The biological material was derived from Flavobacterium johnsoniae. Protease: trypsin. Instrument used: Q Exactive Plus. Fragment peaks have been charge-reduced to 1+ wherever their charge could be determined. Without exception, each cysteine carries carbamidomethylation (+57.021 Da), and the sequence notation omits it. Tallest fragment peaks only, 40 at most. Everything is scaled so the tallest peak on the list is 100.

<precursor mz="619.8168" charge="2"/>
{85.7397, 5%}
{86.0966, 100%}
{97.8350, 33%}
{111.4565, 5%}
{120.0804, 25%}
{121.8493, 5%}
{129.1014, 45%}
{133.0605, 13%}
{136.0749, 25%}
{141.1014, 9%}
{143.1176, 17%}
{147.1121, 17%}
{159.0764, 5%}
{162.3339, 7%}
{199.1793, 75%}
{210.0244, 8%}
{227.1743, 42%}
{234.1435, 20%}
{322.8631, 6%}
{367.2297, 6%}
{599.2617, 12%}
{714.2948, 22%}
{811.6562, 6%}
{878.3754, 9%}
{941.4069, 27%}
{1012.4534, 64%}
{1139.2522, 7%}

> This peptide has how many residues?
Its length is 11 residues.

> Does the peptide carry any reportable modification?
Nope.

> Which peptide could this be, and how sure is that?
1) LLANIDYSDSK (0.99)

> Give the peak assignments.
{"Imm-L/I": 86.10, "y1-H2O+": 129.10, "Imm-Y": 136.07, "y1+": 147.11, "a2+": 199.18, "b2+": 227.17, "y2+": 234.14, "y5+": 599.26, "y6+": 714.29, "y9+": 1012.45}

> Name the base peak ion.
At m/z 86.0966: Imm-L/I, corresponding to the immonium ion of leucine or isoleucine.

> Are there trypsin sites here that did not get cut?
No site was missed.

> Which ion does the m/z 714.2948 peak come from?
You are looking at y6+ at m/z 714.2948, which corresponds to the last 6 residues (DYSDSK), charge 1+.

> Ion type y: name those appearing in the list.
y1, y2, y5, y6 and y9.